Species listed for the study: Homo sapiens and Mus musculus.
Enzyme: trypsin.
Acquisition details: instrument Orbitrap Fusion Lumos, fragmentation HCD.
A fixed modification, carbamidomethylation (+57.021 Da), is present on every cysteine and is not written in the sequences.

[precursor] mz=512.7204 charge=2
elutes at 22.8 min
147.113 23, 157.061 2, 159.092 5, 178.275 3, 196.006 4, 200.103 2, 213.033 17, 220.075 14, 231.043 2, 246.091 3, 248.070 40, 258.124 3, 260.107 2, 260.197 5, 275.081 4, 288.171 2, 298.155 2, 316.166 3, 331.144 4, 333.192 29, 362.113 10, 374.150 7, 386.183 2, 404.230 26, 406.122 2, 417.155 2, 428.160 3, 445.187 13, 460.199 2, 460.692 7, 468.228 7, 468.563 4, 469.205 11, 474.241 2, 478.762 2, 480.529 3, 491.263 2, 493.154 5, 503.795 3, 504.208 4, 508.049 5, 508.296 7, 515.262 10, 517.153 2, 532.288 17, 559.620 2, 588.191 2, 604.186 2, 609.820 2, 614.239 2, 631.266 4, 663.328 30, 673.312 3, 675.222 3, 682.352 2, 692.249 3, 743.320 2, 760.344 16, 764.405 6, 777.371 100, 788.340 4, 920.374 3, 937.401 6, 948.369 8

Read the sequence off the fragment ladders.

From precursor m/z 512.7204 and charge 2+, the neutral mass comes to 1023.426 Da.

Beginning at water plus a proton (19.018), read the y ions from the C-terminus:
y1 147.113: +128.095 = K
y2 333.192: +186.079 = W
y3 404.230: +71.038 = A
y4 532.288: +128.058 = Q
y5 663.328: +131.040 = M
y6 777.371: +114.043 = N
y7 937.401: +160.030 = C(+57.02)
Whole peptide (MH+) minus the last y ion: 87.03 = S

b series, read from the N-terminus, starting from a proton (1.007):
b2 248.070: +247.063 = a mass that would fit C(+57.02) + S
b3 362.113: +114.043 = N
b4 493.154: +131.041 = M
b6 692.249: +199.095 = a mass that would fit A + Q
Remainder from the last b ion to MH+ minus water: 314.17 = a mass that would fit K + W

Matched to SCNMQAWK, 1023.427 Da calc.

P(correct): 99%
What each peak is:
* 147.113 = y(1)
* 159.092 = immonium W
* 200.103 = QA internal
* 220.075 = a(2)
* 246.091 = NM internal
* 248.070 = b(2)
* 258.124 = AW internal
* 260.107 = MQ internal
* 275.081 = CN internal
* 316.166 = y(2)-17
* 331.144 = MQA internal
* 333.192 = y(2)
* 362.113 = b(3)
* 374.150 = NMQ internal
* 386.183 = QAW internal
* 404.230 = y(3)
* 406.122 = CNM internal
* 445.187 = NMQA internal
* 460.692 = y(7)-17^2+
* 469.205 = y(7)^2+
* 493.154 = b(4)
* 504.208 = precursor-17^2+
* 515.262 = y(4)-17
* 532.288 = y(4)
* 604.186 = b(5)-17
* 663.328 = y(5)
* 675.222 = b(6)-17
* 692.249 = b(6)
* 760.344 = y(6)-17
* 777.371 = y(6)
* 920.374 = y(7)-17
* 937.401 = y(7)